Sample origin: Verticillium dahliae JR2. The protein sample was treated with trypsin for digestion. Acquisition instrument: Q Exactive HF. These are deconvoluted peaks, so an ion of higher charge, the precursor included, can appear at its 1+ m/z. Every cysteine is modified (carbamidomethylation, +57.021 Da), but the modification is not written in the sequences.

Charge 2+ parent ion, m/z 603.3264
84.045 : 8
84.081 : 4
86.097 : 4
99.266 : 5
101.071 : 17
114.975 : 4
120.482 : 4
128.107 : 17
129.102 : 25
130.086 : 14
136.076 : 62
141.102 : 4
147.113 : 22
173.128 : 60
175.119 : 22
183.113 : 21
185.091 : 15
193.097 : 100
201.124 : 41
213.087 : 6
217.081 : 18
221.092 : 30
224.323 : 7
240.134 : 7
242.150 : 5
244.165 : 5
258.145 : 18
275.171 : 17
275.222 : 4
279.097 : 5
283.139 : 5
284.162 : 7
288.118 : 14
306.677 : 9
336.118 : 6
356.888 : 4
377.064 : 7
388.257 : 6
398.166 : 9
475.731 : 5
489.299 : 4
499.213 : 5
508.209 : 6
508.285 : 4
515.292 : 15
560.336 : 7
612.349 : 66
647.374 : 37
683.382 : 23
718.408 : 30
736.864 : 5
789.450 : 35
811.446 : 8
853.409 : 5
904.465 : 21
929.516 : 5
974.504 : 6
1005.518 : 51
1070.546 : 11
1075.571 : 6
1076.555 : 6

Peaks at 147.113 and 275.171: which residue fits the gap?
For a gap of 128.058, the match is glutamine (Q), with residue mass 128.059.

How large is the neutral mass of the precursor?
(m/z − 1.00728) × 2 = 1204.638 Da.

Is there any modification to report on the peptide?
No.

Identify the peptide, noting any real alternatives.
VTTDAASATLQK
Confidence: 0.90

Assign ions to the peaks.
| m/z | ion |
|---|---|
| 173.13 | a2 |
| 1005.52 | y10 |
| 201.12 | b2 |
| 647.37 | y6 |
| 789.45 | y8 |
| 718.41 | y7 |
| 129.10 | y1-H2O |
| 147.11 | y1 |
| 183.11 | b2-H2O |
| 904.47 | y9 |
| 258.15 | y2-NH3 |
| 275.17 | y2 |
| 101.07 | Q immonium |
| 130.09 | y1-NH3 |
| 288.12 | TDA internal |
| 84.05 | Q-NH3 immonium |
| 560.34 | y5 |
| 284.16 | b3-H2O |
| 388.26 | y3 |
| 84.08 | K-NH3 immonium |
| 489.30 | y4 |
| 86.10 | L/I immonium |

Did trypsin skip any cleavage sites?
No site was missed.